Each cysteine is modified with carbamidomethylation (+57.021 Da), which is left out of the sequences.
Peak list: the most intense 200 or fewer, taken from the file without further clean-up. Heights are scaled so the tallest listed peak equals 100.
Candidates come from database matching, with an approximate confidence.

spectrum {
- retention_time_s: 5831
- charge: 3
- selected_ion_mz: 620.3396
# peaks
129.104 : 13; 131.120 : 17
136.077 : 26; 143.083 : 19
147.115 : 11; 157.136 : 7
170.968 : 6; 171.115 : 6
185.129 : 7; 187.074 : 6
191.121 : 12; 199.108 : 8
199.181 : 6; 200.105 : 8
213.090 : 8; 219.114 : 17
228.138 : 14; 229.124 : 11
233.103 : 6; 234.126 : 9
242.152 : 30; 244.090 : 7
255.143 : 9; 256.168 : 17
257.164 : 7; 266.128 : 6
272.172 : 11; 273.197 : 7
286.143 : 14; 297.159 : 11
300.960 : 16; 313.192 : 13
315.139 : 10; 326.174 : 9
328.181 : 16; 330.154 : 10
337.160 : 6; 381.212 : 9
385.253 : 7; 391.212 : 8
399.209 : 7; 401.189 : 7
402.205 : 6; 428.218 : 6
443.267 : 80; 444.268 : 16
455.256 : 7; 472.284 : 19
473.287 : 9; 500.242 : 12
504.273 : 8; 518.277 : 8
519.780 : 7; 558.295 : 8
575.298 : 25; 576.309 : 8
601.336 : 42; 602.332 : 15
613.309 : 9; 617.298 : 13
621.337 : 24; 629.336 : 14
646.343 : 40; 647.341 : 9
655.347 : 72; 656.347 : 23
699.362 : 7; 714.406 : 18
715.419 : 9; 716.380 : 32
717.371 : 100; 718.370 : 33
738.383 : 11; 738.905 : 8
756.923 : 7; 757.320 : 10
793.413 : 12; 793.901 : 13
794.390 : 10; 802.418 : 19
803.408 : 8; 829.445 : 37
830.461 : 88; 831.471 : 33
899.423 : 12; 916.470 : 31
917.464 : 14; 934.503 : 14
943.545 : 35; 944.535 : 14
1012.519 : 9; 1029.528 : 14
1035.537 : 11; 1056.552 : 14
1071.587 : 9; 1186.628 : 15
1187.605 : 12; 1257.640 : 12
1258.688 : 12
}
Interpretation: AALQAFADQLIAAGHYAK
ID confidence: near certain, 99%
Competing matches: none found
Calculated mass: 1857.9737 Da; Explained intensity: 52%; Protein: Spectrin alpha chain, non-erythrocytic 1 (SPTAN1, Q13813); Position in protein: 1502-1519; Organism: Homo sapiens; Specificity: one end was not made by the enzyme
Fragment annotation: y(7) = 717.371; y(8) = 830.461; b(7)-H2O = 655.347; y(6) = 646.343; y(9) = 943.545; y(7) 13C = 718.370; y(8) 13C = 831.471; b(9) = 916.470; internal LQ = 242.152; immonium Y = 136.077; y(5) = 575.298; b(7)-H2O 13C = 656.347; b(2) = 143.083; y(15)²⁺ = 802.418; internal AF = 219.114; b(3) = 256.168; y(11) = 1186.628; y(12)²⁺ = 629.336; b(10) = 1029.528; y(1)-H2O = 129.104; y(15)-NH3²⁺ = 793.901; b(9)-NH3 = 899.423; y(12) = 1257.640; internal AF-CO = 191.121; y(15)-H2O²⁺ = 793.413; y(14)²⁺ = 738.383; y(1) = 147.115; y(6) 13C = 647.341; b(10)-NH3 = 1012.519; y(3) = 381.212; y(10) = 1071.587; internal QA = 200.105; y(4) = 518.277; internal AL = 185.129; b(5) = 455.256; internal AL-CO = 157.136; internal AD = 187.074; internal ADQL = 428.218; internal AGH = 266.128

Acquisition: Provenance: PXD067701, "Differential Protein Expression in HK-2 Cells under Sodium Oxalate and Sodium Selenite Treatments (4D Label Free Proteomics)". Taxonomy: Homo sapiens. Sample details: strain: HK-2; material: cells. The digestion used trypsin. Measured on Q Exactive (HCD).